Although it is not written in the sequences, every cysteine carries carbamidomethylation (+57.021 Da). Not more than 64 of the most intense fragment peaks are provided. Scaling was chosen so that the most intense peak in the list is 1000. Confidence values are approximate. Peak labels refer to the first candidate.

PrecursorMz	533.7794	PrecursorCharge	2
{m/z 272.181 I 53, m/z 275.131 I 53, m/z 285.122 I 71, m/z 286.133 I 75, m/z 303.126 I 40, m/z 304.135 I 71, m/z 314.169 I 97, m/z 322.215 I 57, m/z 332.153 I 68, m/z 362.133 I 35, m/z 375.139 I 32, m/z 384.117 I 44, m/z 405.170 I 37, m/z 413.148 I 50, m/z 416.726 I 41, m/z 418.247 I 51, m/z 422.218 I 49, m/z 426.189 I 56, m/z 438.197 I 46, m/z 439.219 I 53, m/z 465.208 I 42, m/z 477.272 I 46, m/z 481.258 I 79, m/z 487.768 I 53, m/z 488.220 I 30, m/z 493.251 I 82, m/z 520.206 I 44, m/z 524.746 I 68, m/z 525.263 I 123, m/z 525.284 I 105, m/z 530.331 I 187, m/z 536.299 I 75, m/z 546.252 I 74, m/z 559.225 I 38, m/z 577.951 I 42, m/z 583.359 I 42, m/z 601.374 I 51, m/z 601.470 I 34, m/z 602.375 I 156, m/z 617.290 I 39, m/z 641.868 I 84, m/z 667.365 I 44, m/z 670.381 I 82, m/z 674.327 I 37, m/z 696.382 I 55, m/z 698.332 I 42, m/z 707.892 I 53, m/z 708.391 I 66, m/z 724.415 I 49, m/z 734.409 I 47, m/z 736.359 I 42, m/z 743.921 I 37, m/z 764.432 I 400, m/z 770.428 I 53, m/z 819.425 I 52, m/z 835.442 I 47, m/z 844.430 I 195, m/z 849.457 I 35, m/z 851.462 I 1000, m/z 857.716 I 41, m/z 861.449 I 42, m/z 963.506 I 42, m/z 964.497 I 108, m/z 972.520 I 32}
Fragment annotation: y4 = 530.331; y5 +A = 601.374; y6 +Y = 764.432; y7 +S = 851.462; b3 +SQS = 303.126; y5-H2O = 583.359; y8-H2O 2+ = 481.258; b3-H2O = 285.122; b5-NH3 = 520.206; a3 = 275.131; p-NH3 2+ = 525.263; int. ALE = 314.169
Sequence: SQSYALELR, probability 0.95
Theoretical neutral mass: 1065.5455 Da; Error: -1.1 ppm; Bond coverage: 4 of 8; Neutral mass: 1065.544 Da; Stretches of unproven order: S1-Q2, L6-R9

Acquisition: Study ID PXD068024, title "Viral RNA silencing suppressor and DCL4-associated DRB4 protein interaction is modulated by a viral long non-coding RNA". Species of origin: Nicotiana benthamiana. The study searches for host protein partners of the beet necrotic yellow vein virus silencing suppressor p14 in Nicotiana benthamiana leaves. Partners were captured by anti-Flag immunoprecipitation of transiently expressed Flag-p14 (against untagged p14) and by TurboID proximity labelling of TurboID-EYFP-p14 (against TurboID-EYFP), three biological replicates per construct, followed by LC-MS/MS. Digestion was done with trypsin.